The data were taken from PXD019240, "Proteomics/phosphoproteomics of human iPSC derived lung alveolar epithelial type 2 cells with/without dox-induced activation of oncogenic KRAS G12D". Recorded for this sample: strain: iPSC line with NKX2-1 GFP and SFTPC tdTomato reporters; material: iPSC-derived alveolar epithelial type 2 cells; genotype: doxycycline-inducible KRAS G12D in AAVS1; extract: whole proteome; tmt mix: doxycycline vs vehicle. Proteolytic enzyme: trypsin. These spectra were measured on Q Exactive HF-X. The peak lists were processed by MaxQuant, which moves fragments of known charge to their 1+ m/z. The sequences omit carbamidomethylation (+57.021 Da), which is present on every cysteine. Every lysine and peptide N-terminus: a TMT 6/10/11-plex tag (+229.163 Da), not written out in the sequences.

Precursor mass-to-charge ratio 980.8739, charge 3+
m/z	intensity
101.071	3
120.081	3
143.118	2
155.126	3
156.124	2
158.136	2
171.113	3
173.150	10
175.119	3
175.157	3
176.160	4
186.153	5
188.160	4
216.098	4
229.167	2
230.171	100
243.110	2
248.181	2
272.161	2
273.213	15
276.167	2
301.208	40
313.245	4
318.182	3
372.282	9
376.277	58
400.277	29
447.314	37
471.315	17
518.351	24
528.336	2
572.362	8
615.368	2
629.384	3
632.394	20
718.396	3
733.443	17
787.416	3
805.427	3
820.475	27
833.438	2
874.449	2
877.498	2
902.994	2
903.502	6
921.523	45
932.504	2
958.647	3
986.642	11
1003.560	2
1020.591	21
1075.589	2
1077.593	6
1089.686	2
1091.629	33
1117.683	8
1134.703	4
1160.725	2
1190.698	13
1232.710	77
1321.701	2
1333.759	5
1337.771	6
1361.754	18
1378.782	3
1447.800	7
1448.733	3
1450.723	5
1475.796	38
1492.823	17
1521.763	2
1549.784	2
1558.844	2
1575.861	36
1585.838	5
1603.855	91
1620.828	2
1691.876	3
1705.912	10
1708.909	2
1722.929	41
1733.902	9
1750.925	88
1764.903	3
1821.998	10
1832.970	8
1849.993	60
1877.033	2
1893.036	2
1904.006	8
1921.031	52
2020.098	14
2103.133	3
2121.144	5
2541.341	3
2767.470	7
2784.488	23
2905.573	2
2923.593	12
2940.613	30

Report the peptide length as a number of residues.
Residues: 22.

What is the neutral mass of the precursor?
2939.600 Da, which is the difference m/z − 1.00728 multiplied by 3.

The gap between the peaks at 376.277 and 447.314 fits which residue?
The two peaks differ by 71.037; this matches alanine (A), residue mass 71.037.

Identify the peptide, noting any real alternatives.
1. AVATGKMDENQFVAVTSTNAAK (confidence 99%)

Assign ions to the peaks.
101.071 immonium Q, 120.081 immonium F, 143.118 int. VA-CO, 171.113 int. VA, 216.098 int. TN, 230.171 tag ion, 243.110 int. NQ, 272.161 int. VAT, 273.213 a1+, 301.208 b1+, 318.182 int. FVA, 372.282 a2+, 376.277 y1+, 400.277 b2+, 447.314 y2+, 471.315 b3+, 518.351 y3+, 572.362 b4+, 615.368 y4-NH3+, 629.384 b5+, 632.394 y4+, 733.443 y5+, 820.475 y6+, 921.523 y7+, 958.647 a6+, 986.642 b6+, 1003.560 y8-NH3+, 1020.591 y8+, 1089.686 a7+, 1091.629 y9+, 1117.683 b7+, 1190.698 y10+, 1232.710 b8+, 1333.759 a9+, 1337.771 y11+, 1361.754 b9+, 1447.800 a10+, 1475.796 b10+, 1575.861 a11+, 1585.838 b11-H2O+, 1603.855 b11+, 1691.876 y14-NH3+, 1708.909 y14+, 1722.929 a12+, 1733.902 b12-NH3+, 1750.925 b12+, 1821.998 a13+, 1832.970 b13-NH3+, 1849.993 b13+, 1893.036 a14+, 1904.006 b14-NH3+, 1921.031 b14+, 2020.098 b15+, 2103.133 b16-H2O+, 2121.144 b16+, 2541.341 y20+, 2940.613 prec+

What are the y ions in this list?
y1, y2, y3, y4, y5, y6, y7, y8, y9, y10, y11, y14 and y20.

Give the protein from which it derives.
Dihydropyrimidinase-related protein 1 (CRMP1, Q14194), residues 369 to 390; the same sequence is also encoded elsewhere (other genes: 1).

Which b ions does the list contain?
b1, b2, b3, b4, b5, b6, b7, b8, b9, b10, b11, b12, b13, b14, b15 and b16.